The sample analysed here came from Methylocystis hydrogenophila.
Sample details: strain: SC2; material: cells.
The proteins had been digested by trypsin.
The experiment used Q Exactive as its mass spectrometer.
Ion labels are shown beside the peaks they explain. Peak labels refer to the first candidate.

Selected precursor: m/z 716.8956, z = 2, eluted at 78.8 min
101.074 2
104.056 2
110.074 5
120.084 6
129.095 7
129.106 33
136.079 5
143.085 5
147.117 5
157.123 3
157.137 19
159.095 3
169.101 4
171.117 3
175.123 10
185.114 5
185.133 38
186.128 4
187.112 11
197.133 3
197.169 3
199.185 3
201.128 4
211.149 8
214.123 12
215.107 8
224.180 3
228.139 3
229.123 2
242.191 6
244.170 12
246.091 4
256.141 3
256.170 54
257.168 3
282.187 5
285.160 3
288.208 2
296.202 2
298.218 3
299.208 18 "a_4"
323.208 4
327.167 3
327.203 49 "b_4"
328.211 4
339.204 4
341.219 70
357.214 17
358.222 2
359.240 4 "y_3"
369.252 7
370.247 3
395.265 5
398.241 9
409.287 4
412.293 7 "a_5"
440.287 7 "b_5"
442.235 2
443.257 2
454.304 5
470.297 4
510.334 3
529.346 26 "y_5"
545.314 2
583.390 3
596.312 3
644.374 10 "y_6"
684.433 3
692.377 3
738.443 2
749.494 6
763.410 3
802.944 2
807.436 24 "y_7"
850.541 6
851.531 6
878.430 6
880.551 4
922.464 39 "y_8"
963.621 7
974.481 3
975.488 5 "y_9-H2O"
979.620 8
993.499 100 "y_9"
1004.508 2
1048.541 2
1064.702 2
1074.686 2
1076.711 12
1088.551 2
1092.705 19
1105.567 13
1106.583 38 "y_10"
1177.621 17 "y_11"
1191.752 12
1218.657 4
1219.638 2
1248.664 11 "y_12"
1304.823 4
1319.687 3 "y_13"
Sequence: LAAAIADYDGLAIR
Match probability: 99%
Modified residues: none
Monoisotopic mass: 1431.7722 Da
Precursor mass error: +3.1 ppm
Matched intensity: 37%
Protein: D-3-phosphoglycerate dehydrogenase (EHO51_13175, A0A3G8M8E8)
Residues: 39-52
Measured neutral mass: 1431.777 Da
Order taken from the database: G10-L11, A12-R14